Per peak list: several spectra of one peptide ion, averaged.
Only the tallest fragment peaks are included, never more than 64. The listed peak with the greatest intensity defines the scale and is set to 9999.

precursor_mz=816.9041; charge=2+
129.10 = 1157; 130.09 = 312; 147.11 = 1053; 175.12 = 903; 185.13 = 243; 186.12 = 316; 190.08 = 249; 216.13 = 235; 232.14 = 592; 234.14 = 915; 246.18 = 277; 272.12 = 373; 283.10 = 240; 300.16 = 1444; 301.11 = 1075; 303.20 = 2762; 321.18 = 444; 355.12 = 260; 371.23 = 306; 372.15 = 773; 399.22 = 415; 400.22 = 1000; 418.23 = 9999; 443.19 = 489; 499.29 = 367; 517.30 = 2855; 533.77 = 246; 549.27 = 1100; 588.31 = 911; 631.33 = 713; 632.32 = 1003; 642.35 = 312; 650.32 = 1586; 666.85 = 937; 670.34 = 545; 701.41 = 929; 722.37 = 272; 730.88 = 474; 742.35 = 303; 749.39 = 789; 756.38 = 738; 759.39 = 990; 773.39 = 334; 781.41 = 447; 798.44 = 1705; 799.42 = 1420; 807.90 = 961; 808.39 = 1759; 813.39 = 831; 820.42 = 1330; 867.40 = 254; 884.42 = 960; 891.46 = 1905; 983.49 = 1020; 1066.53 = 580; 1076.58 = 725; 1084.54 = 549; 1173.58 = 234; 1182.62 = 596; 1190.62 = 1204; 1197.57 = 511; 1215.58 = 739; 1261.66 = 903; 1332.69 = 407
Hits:
* NGQAANK(+58.01)AAVTMPSSK	0.99
Modified residues: carboxymethylation on K7
Formula: C66H113N21O25S
Monoisotopic mass: 1631.7937 Da
Share of listed intensity explained: 53%
Order not shown by the fragments: N1-K7
Matched peaks: y(4) = 418.23 | y(9) = 891.46 | precursor-NH3++ = 808.39 | y(6) = 650.32 | y(8) = 820.42 | y(1)-H2O = 129.10 | y(5) = 549.27 | y(1) = 147.11 | b(10) = 983.49 | y(4)-H2O = 400.22 | precursor-H2O++ = 807.90 | b(9) = 884.42 | y(2) = 234.14 | b(8) = 813.39 | y(7) = 749.39 | b(12) = 1215.58 | b(11)-H2O = 1066.53 | b(11) = 1084.54 | b(12)-H2O = 1197.57 | y(3) = 321.18 | int(PSS) = 272.12 | y(1)-NH3 = 130.09 | b(7) = 742.35 | y(14)-H2O++ = 722.37 | b(9)-NH3 = 867.40 | b(11)-H2O++ = 533.77 | b(3)-NH3 = 283.10 | y(2)-H2O = 216.13 | y(11)-H2O = 1173.58

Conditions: The analysed material came from Escherichia coli. Which fragmentation method? HCD.